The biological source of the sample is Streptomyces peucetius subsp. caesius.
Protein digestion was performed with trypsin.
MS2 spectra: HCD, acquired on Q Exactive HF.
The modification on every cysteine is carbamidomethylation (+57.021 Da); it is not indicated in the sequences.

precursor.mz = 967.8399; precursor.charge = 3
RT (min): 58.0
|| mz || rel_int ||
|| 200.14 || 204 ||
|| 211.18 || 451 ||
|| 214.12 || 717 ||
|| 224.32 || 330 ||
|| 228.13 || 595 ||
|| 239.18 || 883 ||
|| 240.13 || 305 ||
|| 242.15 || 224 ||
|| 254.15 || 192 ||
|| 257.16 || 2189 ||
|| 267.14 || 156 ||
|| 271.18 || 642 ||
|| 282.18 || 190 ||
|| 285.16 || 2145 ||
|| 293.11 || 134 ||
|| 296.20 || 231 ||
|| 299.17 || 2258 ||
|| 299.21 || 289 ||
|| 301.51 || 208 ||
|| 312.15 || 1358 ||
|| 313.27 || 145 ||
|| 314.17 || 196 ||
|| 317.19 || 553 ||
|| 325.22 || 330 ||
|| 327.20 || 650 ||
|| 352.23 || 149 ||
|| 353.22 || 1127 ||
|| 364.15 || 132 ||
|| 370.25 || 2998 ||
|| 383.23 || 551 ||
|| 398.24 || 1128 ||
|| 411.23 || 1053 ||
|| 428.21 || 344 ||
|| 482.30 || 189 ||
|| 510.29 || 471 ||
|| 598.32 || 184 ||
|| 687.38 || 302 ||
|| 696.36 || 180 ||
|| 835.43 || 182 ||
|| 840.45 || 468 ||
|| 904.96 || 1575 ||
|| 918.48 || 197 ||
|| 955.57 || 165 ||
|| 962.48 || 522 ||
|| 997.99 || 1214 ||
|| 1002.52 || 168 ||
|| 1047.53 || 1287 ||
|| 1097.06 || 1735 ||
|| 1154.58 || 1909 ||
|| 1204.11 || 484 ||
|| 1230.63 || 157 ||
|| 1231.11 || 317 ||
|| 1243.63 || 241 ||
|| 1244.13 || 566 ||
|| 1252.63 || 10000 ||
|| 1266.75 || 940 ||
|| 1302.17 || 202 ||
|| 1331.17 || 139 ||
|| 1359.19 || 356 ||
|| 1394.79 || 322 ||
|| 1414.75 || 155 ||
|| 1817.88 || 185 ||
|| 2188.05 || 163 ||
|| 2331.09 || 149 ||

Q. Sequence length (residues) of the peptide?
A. Peptide length = 28 residues.

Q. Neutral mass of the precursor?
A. (m/z − 1.00728) × 3 = 2900.498 Da.

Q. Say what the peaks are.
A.
y3 +AAR	317.19
y6 +QLE	687.38
y9 +SVE	1002.52
y15^2+	840.45
y16^2+ +E	904.96
y17^2+ +D	962.48
y18^2+ +A	997.99
y19^2+ +V	1047.53
y20^2+ +V	1097.06
y21^2+ +D	1154.58
y22^2+ +V	1204.11
y23^2+ +P	1252.63
y24^2+ +V	1302.17
y26^2+ +GG	1359.19
b3 +LAG	242.15
b4 +G	299.17
b5 +V	398.24
y23-H2O^2+	1243.63
y23-NH3^2+	1244.13
a4	271.18
a5	370.25
GGV internal	214.12
GVP internal	254.15
AGGV internal	285.16
VPV internal	296.20
PVD internal	312.15
VDV internal	314.17
GVPV internal	353.22
VPVD internal	411.23
PVDVV internal	510.29

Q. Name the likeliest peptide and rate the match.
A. LAGGVPVDVVADETTGYRVSVEQLEAAR, near certain, 99%

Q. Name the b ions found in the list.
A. b3, b4 and b5.

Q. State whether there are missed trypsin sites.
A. 1 altogether: after R18.